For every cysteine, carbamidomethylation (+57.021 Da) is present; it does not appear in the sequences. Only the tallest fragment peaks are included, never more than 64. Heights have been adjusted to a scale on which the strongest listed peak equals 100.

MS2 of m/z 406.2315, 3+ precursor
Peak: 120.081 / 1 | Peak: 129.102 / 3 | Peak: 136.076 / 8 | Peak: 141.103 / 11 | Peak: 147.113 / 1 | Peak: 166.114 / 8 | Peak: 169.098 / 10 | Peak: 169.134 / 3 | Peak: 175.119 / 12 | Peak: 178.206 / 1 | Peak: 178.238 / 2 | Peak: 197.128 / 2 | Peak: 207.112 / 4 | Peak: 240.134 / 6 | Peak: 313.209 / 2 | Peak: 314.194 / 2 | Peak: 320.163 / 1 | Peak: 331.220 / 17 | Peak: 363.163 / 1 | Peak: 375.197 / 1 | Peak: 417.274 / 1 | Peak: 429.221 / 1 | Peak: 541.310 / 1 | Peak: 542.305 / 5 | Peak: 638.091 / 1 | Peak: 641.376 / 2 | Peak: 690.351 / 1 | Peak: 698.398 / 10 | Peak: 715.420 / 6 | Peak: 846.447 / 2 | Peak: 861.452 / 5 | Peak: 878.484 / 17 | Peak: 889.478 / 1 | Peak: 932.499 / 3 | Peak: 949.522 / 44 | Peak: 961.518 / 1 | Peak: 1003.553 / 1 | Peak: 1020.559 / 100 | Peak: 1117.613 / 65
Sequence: VPAAYGVLDRR
P(correct): 0.99
PTMs: none | Calculated mass: 1215.6724 Da | Mass error: +0.2 ppm | Bonds covered: 7 of 10 | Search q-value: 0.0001
What each peak is:
| m/z | ion |
|---|---|
| 175.119 | y1 |
| 331.220 | y2 |
| 166.114 | y2++ |
| 715.420 | y6 |
| 878.484 | y7 |
| 949.522 | y8 |
| 1020.559 | y9 |
| 1117.613 | y10 |
| 197.128 | b2 |
| 313.209 | y2-H2O |
| 314.194 | y2-NH3 |
| 429.221 | y3-NH3 |
| 542.305 | y4-NH3 |
| 641.376 | y5-NH3 |
| 698.398 | y6-NH3 |
| 861.452 | y7-NH3 |
| 932.499 | y8-NH3 |
| 169.134 | a2 |
| 141.103 | internal-PA-CO |
| 169.098 | internal-PA |
| 240.134 | internal-PAA |
| 320.163 | internal-YGV |
| 136.076 | imm Y |

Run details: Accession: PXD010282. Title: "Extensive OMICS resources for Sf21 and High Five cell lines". Organisms in this study: Spodoptera frugiperda and Trichoplusia ni. Experimental condition: strain: High Five; material: cells; extract: tryptic peptides, high pH reversed-phase prefractionated; method: MaxQuant Andromeda peak list, HCD FTMS. The digestion used trypsin. The peak lists were processed by MaxQuant, which moves fragments of known charge to their 1+ m/z.